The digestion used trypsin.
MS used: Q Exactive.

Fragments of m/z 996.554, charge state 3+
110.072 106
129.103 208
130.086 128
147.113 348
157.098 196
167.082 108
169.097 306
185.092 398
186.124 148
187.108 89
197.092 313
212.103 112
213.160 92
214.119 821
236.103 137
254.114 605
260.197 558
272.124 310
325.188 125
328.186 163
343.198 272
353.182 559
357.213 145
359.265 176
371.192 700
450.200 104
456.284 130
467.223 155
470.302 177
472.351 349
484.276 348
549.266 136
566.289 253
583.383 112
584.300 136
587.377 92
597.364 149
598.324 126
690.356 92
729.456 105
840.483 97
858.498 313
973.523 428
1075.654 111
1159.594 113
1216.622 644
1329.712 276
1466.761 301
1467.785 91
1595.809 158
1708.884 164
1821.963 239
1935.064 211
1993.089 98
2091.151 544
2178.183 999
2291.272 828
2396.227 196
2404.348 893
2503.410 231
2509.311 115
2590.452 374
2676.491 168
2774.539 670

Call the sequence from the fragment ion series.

The precursor has m/z 996.554 and charge 3+, which gives a neutral mass of 2986.640 Da.

Take water plus a proton (19.018) as the start and read the y series from the C-terminus:
y1 147.113: +128.095 = K
y2 260.197: +113.084 = L/I
y3 359.265: +99.068 = V
y4 472.351: +113.086 = L/I
y5 587.377: +115.026 = D
y7 729.456: +142.079 = maybe A + A
y8 858.498: +129.042 = E
y9 973.523: +115.025 = maybe D
y10 1159.594: +186.071 = W
y11 1216.622: +57.028 = G
y12 1329.712: +113.090 = L/I
y13 1466.761: +137.049 = H
y14 1595.809: +129.048 = E
y15 1708.884: +113.075 = L/I
y16 1821.963: +113.079 = L/I
y17 1935.064: +113.101 = L/I
y? 2091.151: +156.087 = possibly R, or G + V (order not shown)
y? 2178.183: +87.032 = S
y? 2291.272: +113.089 = L/I
y? 2404.348: +113.076 = L/I
y? 2503.410: +99.062 = V
y? 2590.452: +87.042 = S
y? 2774.539: +184.087 = possibly P + S (order not shown)
From the final y ion to the full peptide (MH+): 213.11 = possibly G + R, or N + V (order not shown)

Here is the b series, read from the N-terminus and starting from a proton (1.007):
b2 214.119: +213.112 = possibly G + R, or N + V (order not shown)
b? 584.300: +370.181 = an open gap

Putting the steps together: <gap 213.112><gap 184.087>SVLLS<gap 156.087>LLLEHLGW<gap 115.025>E<gap 142.079>DLVLK. This is not a full sequence. L = Leu or Ile.

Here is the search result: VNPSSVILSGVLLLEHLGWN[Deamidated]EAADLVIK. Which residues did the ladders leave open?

213.112 = VN (calculated 213.111)
184.087 = PS (calculated 184.085)
156.087 = GV (calculated 156.090)
115.025 = N[Deamidated] (calculated 115.027)
142.079 = AA (calculated 142.074)
Peptide mass: 2986.638 Da (calculated).

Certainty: very strong
Fragment annotation:
* 147.113 = y1
* 260.197 = y2
* 359.265 = y3
* 472.351 = y4
* 587.377 = y5
* 729.456 = y7
* 858.498 = y8
* 973.523 = y9
* 1159.594 = y10
* 1216.622 = y11
* 1329.712 = y12
* 1466.761 = y13
* 1595.809 = y14
* 1708.884 = y15
* 1821.963 = y16
* 1935.064 = y17
* 2091.151 = y19
* 2178.183 = y20
* 2291.272 = y21
* 2404.348 = y22
* 2503.410 = y23
* 2590.452 = y24
* 2774.539 = y26
* 214.119 = b2
* 584.300 = b6
* 129.103 = y1-H2O
* 130.086 = y1-NH3
* 840.483 = y8-H2O
* 197.092 = b2-NH3
* 467.223 = b5-H2O
* 566.289 = b6-H2O
* 186.124 = a2
* 157.098 = internal-GV
* 167.082 = internal-PS-H2O
* 169.097 = internal-SV-H2O
* 185.092 = internal-PS
* 187.108 = internal-SV
* 212.103 = internal-NP
* 213.160 = internal-VI
* 254.114 = internal-PSS-H2O
* 272.124 = internal-PSS
* 328.186 = internal-DLV
* 357.213 = internal-LSGV
* 371.192 = internal-PSSV
* 484.276 = internal-PSSVI
* 597.364 = internal-PSSVIL
* 110.072 = immonium H